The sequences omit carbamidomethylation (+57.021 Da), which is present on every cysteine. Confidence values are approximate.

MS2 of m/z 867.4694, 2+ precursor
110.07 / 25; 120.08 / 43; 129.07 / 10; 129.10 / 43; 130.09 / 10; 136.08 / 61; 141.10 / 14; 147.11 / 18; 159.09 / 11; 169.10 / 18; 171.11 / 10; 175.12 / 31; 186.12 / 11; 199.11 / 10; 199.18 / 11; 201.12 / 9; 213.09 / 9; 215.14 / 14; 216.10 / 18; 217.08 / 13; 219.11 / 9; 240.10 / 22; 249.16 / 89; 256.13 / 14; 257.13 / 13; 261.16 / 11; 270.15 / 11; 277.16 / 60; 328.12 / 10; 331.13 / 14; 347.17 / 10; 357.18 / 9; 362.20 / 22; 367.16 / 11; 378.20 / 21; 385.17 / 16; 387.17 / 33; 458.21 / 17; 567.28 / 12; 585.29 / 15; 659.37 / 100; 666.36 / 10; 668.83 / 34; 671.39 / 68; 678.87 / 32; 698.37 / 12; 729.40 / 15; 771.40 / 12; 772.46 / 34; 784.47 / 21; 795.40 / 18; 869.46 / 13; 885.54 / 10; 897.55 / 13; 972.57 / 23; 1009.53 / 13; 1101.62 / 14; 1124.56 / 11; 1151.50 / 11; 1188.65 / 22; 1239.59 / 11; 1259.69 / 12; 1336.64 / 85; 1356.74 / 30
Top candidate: YITPASESILPSITNK (0.99)
PTMs: none
Calculated mass: 1732.9247 Da
Mass error: -0.3 ppm
Intensity explained: 56%
Backbone bonds with an ion: 12 of 15
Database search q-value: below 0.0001
Measured neutral mass: 1732.924 Da
Peak labels: 659.37 (y6) | 249.16 (a2) | 136.08 (immonium Y) | 277.16 (b2) | 129.10 (y1-H2O) | 772.46 (y7) | 678.87 (y13++) | 1356.74 (y13) | 972.57 (y9) | 362.20 (y3) | 1188.65 (y11) | 378.20 (b3) | 169.10 (int. PA) | 216.10 (int. TN) | 147.11 (y1) | 385.17 (int. PASE) | 585.29 (int. PASESI) | 729.40 (y14++) | 215.14 (int. IT) | 1101.62 (y10) | 141.10 (int. PA-CO) | 256.13 (int. PAS) | 217.08 (int. SE) | 1259.69 (y12) | 270.15 (int. TPA) | 261.16 (y2) | 171.11 (int. TP-CO) | 130.09 (y1-NH3) | 885.54 (y8) | 199.11 (int. TP) | 357.18 (int. TPAS) | 201.12 (int. SI)

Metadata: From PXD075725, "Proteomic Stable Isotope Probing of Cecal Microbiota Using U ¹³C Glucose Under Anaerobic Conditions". Recorded for this sample: organism: mouse cecal microbiota; treatment: 100% U-13C glucose labelling; medium: deoxygenated M9 medium with 0.3 g/L sodium thioglycolate; setting: anaerobic incubation. The sample was digested using trypsin. Spectra from Orbitrap Fusion Lumos, fragmentation method HCD.